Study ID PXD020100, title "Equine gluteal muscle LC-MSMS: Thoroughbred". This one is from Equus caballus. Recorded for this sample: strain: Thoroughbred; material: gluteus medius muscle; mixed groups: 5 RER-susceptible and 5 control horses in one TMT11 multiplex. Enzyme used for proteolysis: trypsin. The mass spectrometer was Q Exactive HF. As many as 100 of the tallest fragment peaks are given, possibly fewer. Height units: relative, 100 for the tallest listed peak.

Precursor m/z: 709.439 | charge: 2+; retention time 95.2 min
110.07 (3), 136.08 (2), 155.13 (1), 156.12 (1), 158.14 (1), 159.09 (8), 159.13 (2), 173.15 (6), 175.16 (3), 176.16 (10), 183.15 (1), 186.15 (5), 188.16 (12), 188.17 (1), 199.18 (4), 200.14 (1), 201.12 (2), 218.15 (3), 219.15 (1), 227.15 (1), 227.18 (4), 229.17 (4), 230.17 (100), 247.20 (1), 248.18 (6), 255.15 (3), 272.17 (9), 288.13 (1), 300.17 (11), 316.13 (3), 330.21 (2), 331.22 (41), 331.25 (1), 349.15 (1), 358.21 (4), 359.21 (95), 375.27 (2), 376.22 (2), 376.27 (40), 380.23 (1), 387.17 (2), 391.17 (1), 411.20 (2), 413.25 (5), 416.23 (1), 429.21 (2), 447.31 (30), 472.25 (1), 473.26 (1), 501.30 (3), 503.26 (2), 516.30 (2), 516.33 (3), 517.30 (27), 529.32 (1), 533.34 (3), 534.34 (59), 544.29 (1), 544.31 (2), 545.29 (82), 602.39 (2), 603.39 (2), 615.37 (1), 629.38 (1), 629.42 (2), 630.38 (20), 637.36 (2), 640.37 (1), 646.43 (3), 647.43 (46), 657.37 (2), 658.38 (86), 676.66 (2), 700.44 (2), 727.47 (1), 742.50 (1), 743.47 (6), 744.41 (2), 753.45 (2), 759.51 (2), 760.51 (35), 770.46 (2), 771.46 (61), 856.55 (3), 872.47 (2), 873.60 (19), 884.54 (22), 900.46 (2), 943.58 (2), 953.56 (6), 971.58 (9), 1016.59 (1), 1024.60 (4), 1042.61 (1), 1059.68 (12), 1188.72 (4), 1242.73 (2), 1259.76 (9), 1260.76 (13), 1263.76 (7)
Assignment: [TMT6plex]-EWLLLSAK[TMT6plex] (0.99)
Chemical formula: C62[13C]8H114N12[15N]2O16 | Monoisotopic mass: 1416.8746 Da | Bonds covered: 7 of 7
Peak annotations: 159.09 (immonium W); 199.18 (int LL-28); 201.12 (int LS); 227.18 (int LL); 230.17 (whole tag); 272.17 (int WL-28); 300.17 (int WL); 331.22 (a1); 359.21 (b1); 376.27 (y1); 413.25 (int WLL); 447.31 (y2); 516.33 (y3-18); 517.30 (a2); 534.34 (y3); 545.29 (b2); 629.42 (y4-18); 630.38 (a3); 640.37 (b3-18); 647.43 (y4); 658.38 (b3); 700.44 (p-18^2); 742.50 (y5-18); 743.47 (a4); 753.45 (b4-18); 760.51 (y5); 771.46 (b4); 856.55 (a5); 873.60 (y6); 884.54 (b5); 943.58 (a6); 953.56 (b6-18); 971.58 (b6); 1024.60 (b7-18); 1042.61 (b7); 1059.68 (y7)